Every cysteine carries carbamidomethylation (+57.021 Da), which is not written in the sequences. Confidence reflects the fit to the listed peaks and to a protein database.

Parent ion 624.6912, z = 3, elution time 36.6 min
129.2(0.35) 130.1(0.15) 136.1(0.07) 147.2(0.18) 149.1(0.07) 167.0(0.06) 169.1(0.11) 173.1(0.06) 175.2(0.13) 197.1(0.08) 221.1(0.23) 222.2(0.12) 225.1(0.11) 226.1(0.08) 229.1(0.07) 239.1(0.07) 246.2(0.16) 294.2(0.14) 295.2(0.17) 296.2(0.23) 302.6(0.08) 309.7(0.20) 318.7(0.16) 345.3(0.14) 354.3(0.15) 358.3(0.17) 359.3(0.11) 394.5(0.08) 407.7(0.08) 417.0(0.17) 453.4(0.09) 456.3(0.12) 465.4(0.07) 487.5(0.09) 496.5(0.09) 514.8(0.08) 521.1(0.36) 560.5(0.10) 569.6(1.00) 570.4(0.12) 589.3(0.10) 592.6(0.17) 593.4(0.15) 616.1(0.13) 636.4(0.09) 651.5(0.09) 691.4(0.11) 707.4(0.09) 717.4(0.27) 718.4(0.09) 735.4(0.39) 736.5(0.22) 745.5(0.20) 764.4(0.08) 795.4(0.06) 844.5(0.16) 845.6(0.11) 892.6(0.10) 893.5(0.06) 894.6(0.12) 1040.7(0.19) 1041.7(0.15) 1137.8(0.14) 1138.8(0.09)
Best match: GPKDHTVPPVVEELKVK
Confidence in the match: very strong, 99%
Other contenders: -
Modified residues: none | Formula: C85H142N22O25 | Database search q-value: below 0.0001
Peak assignments:
129.2 y1-H2O
147.2 y1
246.2 y2
318.7 b6(2+)
417.0 b8(2+)
456.3 b9-H2O(2+)
465.4 b9(2+)
487.5 y4
514.8 b10(2+)
521.1 y9(2+)
560.5 y10-H2O(2+)
569.6 y10(2+)
636.4 b6
707.4 a7
717.4 b7-H2O
735.4 b7
736.5 b7 iso1
745.5 y6
795.4 y14(2+)
844.5 y7
845.6 y7 iso1
1040.7 y9
1041.7 y9 iso1
1137.8 y10
1138.8 y10 iso1

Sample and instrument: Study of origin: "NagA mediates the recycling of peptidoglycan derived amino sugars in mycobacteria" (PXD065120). organism=Mycolicibacterium smegmatis. Conditions of this sample: material: whole cells; medium: Middlebrook 7H9; time: mid-exponential phase (OD600 0.8); genotype: wild type. Digested with trypsin. Measured on Orbitrap Fusion. The fragment scans are low resolution (about ±0.5 m/z).